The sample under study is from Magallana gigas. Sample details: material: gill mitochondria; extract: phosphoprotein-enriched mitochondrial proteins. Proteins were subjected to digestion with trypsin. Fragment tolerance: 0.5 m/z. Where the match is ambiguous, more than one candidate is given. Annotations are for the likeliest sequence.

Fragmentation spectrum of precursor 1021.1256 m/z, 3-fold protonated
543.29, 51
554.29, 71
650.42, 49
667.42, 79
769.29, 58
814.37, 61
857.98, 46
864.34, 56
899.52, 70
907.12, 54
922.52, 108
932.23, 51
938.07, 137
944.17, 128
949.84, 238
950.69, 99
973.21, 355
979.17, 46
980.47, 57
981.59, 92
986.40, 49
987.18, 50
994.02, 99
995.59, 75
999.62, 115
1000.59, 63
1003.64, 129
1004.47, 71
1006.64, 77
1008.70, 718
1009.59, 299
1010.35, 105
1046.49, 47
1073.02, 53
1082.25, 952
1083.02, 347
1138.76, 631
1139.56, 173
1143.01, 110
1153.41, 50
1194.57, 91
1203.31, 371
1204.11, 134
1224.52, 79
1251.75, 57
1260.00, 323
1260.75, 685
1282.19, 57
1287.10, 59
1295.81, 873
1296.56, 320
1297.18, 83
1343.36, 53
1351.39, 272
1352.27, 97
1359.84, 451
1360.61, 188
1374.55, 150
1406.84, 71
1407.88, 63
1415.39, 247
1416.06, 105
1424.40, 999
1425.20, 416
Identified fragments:
857.98,y(15)^2+
922.52,y(16)^2+ +E
973.21,y(17)^2+ +T
1008.70,y(18)^2+ +A
1082.25,y(19)^2+ +F
1138.76,y(20)^2+ +L
1203.31,y(21)^2+ +E
1260.00,y(22)^2+ +N
1295.81,y(23)^2+ +A
1359.84,y(24)^2+ +Q
1424.40,y(25)^2+ +E
949.84,y(25)^3+
543.29,b(5)
899.52,b(8) +NEL
1046.49,b(9) +F
999.62,y(18)-18^2+
769.29,b(7)-17
Top hit: TIEQANELFATEEEDDAEESATTKFDK
Confidence: 90%
PTMs: none | Calculated mass: 3060.3571 Da | Share of listed intensity explained: 52% | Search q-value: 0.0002 | Measured neutral mass: 3060.355 Da | Order not fixed by the main ion series: T1-I2, E13-K27